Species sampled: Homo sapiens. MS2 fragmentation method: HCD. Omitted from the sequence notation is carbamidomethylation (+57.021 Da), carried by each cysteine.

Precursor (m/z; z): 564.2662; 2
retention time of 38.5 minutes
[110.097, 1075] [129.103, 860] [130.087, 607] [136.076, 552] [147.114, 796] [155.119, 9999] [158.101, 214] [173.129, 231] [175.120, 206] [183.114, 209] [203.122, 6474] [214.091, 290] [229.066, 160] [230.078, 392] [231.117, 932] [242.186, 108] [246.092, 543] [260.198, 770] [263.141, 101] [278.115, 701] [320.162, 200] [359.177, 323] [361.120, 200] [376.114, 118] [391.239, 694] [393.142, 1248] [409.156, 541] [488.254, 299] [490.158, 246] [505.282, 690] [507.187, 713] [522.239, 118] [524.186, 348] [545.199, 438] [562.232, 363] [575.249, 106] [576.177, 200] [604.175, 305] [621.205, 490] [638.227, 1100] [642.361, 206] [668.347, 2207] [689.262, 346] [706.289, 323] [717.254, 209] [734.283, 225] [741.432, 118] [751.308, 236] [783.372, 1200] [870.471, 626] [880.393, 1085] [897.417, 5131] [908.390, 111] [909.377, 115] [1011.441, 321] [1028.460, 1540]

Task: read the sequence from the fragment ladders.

Precursor record: m/z 564.2662 | charge 2+ | neutral mass 1126.518 Da.

y ions in order from the C-terminus, measured from water plus a proton (19.018):
y1 147.114: +128.096 = K
y2 260.198: +113.084 = L/I
y3 391.239: +131.041 = M
y4 505.282: +114.043 = N
y5 668.347: +163.065 = Y
y6 783.372: +115.025 = D
y7 897.417: +114.045 = N
y8 1028.460: +131.043 = M
The gap from the last y ion to the whole peptide (MH+) is 99.07, which corresponds to V

Result: VMNDYNMLK, 1126.515 Da (calculated). The mass differences alone cannot distinguish L from I.

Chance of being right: 99%
Peaks accounted for: y1-H2O (129.103), y1-NH3 (130.087), Y immonium (136.076), y1 (147.114), a2 (203.122), internal-ND (230.078), b2 (231.117), y2-H2O (242.186), internal-MN (246.092), y2 (260.198), internal-YN (278.115), internal-NML (359.177), internal-MND (361.120), y3 (391.239), internal-NDY (393.142), internal-YNM (409.156), y4-NH3 (488.254), y4 (505.282), internal-NDYN (507.187), internal-YNML (522.239), internal-MNDY (524.186), y5 (668.347), y6 (783.372), y7-NH3 (880.393), y7 (897.417), y8-NH3 (1011.441), y8 (1028.460)